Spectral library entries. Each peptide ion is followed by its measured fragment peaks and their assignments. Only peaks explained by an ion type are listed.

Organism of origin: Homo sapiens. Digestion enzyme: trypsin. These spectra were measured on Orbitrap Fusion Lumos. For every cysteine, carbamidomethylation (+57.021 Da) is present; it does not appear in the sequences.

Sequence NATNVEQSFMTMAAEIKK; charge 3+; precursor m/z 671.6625
```
• 158.09	77 a2+
• 186.09	39 b2+
• 186.12	19 internal NV-CO
• 198.09	12 internal TN-H2O
• 214.12	11 internal NV
• 216.10	55 internal TN
• 229.12	13 internal VE
• 240.10	12 internal EQ-H2O
• 258.11	9 internal EQ
• 269.12	15 b3-H2O+
• 270.11	11 b3-NH3+
• 272.12	9 internal AAE
• 275.21	26 y2+
• 287.13	12 b3+
• 315.17	21 internal TNV
• 343.16	10 internal NVE
• 388.29	20 y3+
• 395.73	9 y7++
• 444.21	9 internal TNVE
• 500.25	13 b5+
• 517.33	16 y4+
• 588.37	33 y5+
• 628.83	9 y11++
• 659.41	61 y6+
• 683.85	11 y12-H2O++
• 692.85	8 y12++
• 748.36	12 y13-H2O++
• 748.87	14 y13-NH3++
• 757.37	22 y13++
• 790.45	43 y7+
• 806.91	10 y14++
• 863.93	8 y15++
• 891.50	100 y8+
• 914.45	8 y16++
• 914.95	10 y16++ 13C
• 1022.54	64 y9+
• 1169.60	38 y10+
• 1256.63	64 y11+
• 1367.66	15 y12-NH3+
• 1384.69	22 y12+
• 1495.74	8 y13-H2O+
• 1513.74	25 y13+
```
Chance of being right: 99%

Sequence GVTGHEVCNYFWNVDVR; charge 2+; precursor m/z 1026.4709
```
• 175.12	30 y1+
• 274.19	100 y2+
• 424.23	43 a5+
• 452.23	21 b5+
• 581.27	35 b6+
• 788.40	30 y6+
• 935.47	26 y7+
• 1098.54	32 y8+
• 1372.61	59 y10+
• 1471.68	47 y11+
• 1472.68	49 y11+ 13C
• 1600.73	41 y12+
```
Chance of being right: 99%